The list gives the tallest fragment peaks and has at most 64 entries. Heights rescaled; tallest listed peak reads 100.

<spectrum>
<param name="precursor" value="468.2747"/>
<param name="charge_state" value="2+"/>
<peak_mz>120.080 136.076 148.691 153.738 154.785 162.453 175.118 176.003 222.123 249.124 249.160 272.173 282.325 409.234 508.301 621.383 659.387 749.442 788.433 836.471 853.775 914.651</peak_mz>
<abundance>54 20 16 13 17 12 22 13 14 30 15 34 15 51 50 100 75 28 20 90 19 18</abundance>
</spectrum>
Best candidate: VSQLVHPR
Match confidence: 99%
Chemical formula: C41H70N14O11
Theoretical neutral mass: 934.5348 Da
Error: -0.0 ppm
Bond coverage: 7 of 7
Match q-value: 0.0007
Precursor neutral mass: 934.535 Da
What each peak is: {"y_5": 621.38, "y_7": 836.47, "y_3": 409.23, "y_4": 508.30, "y_2": 272.17, "y_6": 749.44, "y_1": 175.12}

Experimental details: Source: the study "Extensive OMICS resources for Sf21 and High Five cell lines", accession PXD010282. Species in the dataset: Spodoptera frugiperda and Trichoplusia ni. Sample conditions: strain: High Five; material: cells; extract: tryptic peptides, high pH reversed-phase prefractionated; method: MaxQuant Andromeda peak list, HCD FTMS. enzyme=trypsin. The software merged each recognised isotope cluster into one peak at charge 1.